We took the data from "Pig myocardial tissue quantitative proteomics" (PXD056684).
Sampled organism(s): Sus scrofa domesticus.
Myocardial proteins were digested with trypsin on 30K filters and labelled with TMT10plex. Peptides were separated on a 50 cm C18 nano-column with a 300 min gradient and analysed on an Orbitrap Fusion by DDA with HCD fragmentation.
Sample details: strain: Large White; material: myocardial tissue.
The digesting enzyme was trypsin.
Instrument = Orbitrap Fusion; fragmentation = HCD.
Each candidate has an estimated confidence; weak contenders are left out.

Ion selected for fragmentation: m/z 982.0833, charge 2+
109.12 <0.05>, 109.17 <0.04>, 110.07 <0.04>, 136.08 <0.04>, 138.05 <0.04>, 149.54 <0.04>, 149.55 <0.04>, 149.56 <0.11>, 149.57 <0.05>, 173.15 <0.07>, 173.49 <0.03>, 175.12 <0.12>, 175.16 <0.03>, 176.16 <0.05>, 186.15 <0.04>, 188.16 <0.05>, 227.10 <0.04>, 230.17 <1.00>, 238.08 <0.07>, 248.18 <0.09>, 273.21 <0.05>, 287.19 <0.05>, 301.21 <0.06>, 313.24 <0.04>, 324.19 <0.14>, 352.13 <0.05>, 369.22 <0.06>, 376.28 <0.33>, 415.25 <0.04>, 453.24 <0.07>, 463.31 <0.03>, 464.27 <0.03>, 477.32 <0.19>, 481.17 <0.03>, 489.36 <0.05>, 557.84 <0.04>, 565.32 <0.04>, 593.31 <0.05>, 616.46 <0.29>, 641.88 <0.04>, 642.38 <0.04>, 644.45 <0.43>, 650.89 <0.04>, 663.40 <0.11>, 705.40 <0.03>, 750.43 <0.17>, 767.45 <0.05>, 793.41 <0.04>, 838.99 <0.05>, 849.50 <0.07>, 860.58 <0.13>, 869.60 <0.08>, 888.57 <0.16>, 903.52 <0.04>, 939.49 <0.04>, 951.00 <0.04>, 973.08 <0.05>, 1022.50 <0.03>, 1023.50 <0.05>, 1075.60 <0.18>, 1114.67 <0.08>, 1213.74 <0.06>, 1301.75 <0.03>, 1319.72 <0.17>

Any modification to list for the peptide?
Yes, specifically a TMT 6/10/11-plex tag on the N-terminus, a TMT 6/10/11-plex tag on K2 and a TMT 6/10/11-plex tag on K11.

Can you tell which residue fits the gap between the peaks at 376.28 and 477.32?
Measured gap 101.04 versus residue mass 101.05: a match to threonine (T).

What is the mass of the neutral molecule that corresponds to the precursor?
The expression (m/z − 1.00728) × 2 evaluates to 1962.152 Da.

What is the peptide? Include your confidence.
[+229.1629]-GK[+229.1629]PFPEVSWTK[+229.1629]
Certainty: secure

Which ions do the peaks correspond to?
227.10 int(PE), 230.17 intact tag, 287.19 b1, 376.28 y1, 477.32 y2, 557.84 b6++, 616.46 a2, 641.88 b8-H2O++, 642.38 b8-H2O++ isotope, 644.45 b2, 650.89 b8++, 663.40 y3, 750.43 y4, 838.99 y10++, 849.50 y5, 860.58 a4, 888.57 b4, 973.08 precursor-H2O++, 1075.60 y7, 1114.67 b6, 1213.74 b7, 1319.72 y9